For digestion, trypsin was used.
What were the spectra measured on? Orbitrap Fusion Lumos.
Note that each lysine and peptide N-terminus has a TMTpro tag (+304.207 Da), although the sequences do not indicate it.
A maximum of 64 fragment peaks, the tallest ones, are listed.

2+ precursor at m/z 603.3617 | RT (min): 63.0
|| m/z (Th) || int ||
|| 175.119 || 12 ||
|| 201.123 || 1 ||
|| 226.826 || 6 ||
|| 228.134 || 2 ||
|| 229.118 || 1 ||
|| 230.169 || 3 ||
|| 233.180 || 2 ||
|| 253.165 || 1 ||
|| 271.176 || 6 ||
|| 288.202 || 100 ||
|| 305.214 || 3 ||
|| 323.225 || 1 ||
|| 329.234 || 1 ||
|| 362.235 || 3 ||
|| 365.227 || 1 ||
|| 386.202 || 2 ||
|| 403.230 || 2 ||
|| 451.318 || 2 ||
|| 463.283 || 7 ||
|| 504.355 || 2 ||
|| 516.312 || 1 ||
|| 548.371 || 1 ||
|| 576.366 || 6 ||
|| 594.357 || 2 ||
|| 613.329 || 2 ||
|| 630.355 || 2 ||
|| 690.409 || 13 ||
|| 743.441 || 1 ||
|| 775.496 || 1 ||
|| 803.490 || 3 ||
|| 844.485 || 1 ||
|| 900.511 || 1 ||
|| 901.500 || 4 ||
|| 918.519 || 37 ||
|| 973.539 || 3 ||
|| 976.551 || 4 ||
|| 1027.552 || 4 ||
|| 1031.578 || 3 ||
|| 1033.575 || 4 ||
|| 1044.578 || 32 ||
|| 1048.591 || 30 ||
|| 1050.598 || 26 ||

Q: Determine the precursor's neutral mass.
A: 1204.709 Da, i.e. (m/z − 1.00728) × 2.

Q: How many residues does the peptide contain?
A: Length: 8 residues.

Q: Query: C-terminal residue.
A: That is arginine (R).

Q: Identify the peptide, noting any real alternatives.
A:
* GTLNLDLR, probability 0.99

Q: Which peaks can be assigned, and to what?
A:
175.12	y1
201.12	LD-CO internal
228.13	LN internal
229.12	LD internal
271.18	y2-NH3
288.20	y2
305.21	tag ion
362.24	b1
386.20	y3-NH3
403.23	y3
463.28	b2
516.31	y4
548.37	a3
576.37	b3
594.36	parent-H2O²⁺
613.33	y5-NH3
630.36	y5
690.41	b4
743.44	y6
775.50	a5
803.49	b5
844.49	y7
900.51	b6-H2O
901.50	b6-NH3
918.52	b6

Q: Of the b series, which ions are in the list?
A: b1, b2, b3, b4, b5 and b6.

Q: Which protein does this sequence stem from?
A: Porin (Bd0459, Q6MQK7), residues 21 to 28.